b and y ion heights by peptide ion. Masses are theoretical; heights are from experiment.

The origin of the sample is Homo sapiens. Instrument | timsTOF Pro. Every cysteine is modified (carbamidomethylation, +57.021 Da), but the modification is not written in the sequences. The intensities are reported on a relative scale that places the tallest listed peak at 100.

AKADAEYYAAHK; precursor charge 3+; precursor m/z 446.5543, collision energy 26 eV
-----
284.172	26.95 "y2"
295.158	32.81 "y5++"
355.209	25.00 "y3"
376.690	42.58 "y6++"
386.203	51.17 "b4"
426.246	25.00 "y4"
457.241	42.97 "b5"
586.283	39.06 "b6"
589.309	100.00 "y5"
596.275	16.02 "b11++"
749.346	41.80 "b7"
752.373	46.09 "y6"
-----

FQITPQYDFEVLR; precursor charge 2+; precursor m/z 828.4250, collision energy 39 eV
-----
276.134	100.00 "b2"
389.218	46.14 "b3"
490.266	25.63 "b4"
663.382	60.25 "y5"
715.377	51.27 "b6"
878.441	43.58 "b7"
941.473	60.25 "y7"
1069.531	41.02 "y8"
1166.584	57.03 "y9"
1267.632	39.75 "y10"
1380.716	23.07 "y11"
-----

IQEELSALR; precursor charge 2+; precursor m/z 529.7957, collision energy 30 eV
-----
242.150	35.74 "b2"
288.203	17.72 "y2"
359.240	53.47 "y3"
371.193	31.86 "b3"
446.272	98.05 "y4"
500.235	57.91 "b4"
559.356	100.00 "y5"
613.319	8.03 "b5"
688.399	77.00 "y6"
817.441	71.73 "y7"
945.500	60.94 "y8"
-----

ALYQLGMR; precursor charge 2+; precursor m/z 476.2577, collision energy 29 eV
-----
306.159	9.50 "y2"
348.192	12.15 "b3"
363.181	8.51 "y3"
476.250	10.10 "b4"
476.265	13.87 "y4"
589.334	5.48 "b5"
604.324	91.75 "y5"
767.387	100.00 "y6"
880.471	6.07 "y7"
-----

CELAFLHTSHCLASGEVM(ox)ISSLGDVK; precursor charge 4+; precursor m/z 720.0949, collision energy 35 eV
-----
290.081	90.33 "b2"
403.165	100.00 "b3"
418.230	78.96 "y4"
474.202	91.21 "b4"
597.308	97.36 "y11++"
618.346	47.36 "y6"
669.334	46.48 "y13++"
678.795	53.52 "b11++"
705.378	53.52 "y7"
818.462	67.53 "y8"
907.403	71.92 "b16++"
956.938	79.83 "b17++"
965.497	39.48 "y9"
-----

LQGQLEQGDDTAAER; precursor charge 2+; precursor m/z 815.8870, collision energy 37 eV
-----
242.150	48.90 "b2"
299.171	35.86 "b3"
375.199	23.36 "y3"
427.230	50.54 "b4"
446.236	36.96 "y4"
540.314	42.94 "b5"
547.283	62.50 "y5"
662.310	10.33 "y6"
669.357	41.85 "b6"
777.337	32.62 "y7"
834.359	100.00 "y8"
962.417	17.40 "y9"
1091.460	46.73 "y10"
1185.538	29.88 "b11"
1204.544	38.60 "y11"
1389.624	13.05 "y13"
-----

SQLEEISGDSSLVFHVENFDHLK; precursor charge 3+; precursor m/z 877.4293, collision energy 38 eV
-----
216.098	53.91 "b2"
329.182	46.09 "b3"
330.179	15.59 "y5++"
397.256	50.63 "y3"
458.225	75.98 "b4"
587.267	40.92 "b5"
659.351	31.18 "y5"
700.351	64.31 "b6"
787.383	38.96 "b7"
902.437	51.95 "y7"
922.452	79.88 "y16++"
959.432	67.53 "b9"
965.968	51.95 "y17++"
1001.505	32.47 "y8"
1022.510	100.00 "y18++"
1087.032	28.56 "y19++"
1138.564	66.89 "y9"
1151.553	57.13 "y20++"
1208.095	85.06 "y21++"
1285.632	37.01 "y10"
1497.785	61.67 "y12"
-----

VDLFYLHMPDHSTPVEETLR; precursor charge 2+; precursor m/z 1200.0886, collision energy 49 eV
-----
638.318	50.00 "b5"
843.457	79.98 "y7"
1019.502	100.00 "b8"
1168.596	77.98 "y10"
1380.675	85.99 "y12"
-----

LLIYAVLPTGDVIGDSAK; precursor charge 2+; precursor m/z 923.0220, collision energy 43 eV
-----
227.175	25.90 "b2"
340.259	67.97 "b3"
477.230	45.68 "y5"
503.323	21.95 "b4"
574.360	32.37 "b5"
590.314	25.17 "y6"
673.428	100.00 "b6"
689.383	38.50 "y7"
786.512	42.46 "b7"
804.410	4.68 "y8"
861.431	35.25 "y9"
883.565	11.15 "b8"
962.479	25.17 "y10"
1059.532	45.31 "y11"
1172.616	13.67 "y12"
1271.684	15.47 "y13"
1342.721	21.95 "y14"
-----

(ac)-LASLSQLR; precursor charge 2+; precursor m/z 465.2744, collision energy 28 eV
-----
288.203	64.50 "y2"
314.171	100.00 "b3"
416.262	85.21 "y3"
503.294	42.60 "y4"
514.287	78.12 "b5"
616.378	54.44 "y5"
703.410	55.62 "y6"
-----

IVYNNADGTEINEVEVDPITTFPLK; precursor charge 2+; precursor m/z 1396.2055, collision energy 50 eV
-----
357.250	73.58 "y3"
675.346	60.94 "b6"
706.413	77.00 "y6"
790.373	98.83 "b7"
916.550	90.82 "y8"
948.442	80.47 "b9"
1031.577	77.00 "y9"
1077.485	95.41 "b10"
1190.569	68.95 "b11"
1259.688	75.88 "y11"
1358.757	100.00 "y12"
1433.654	67.82 "b13"
-----

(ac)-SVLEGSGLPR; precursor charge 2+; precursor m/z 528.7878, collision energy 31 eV
-----
272.172	100.00 "y2"
528.266	61.77 "b5"
529.309	75.73 "y5"
586.331	69.87 "y6"
715.373	61.04 "y7"
828.457	47.07 "y8"
-----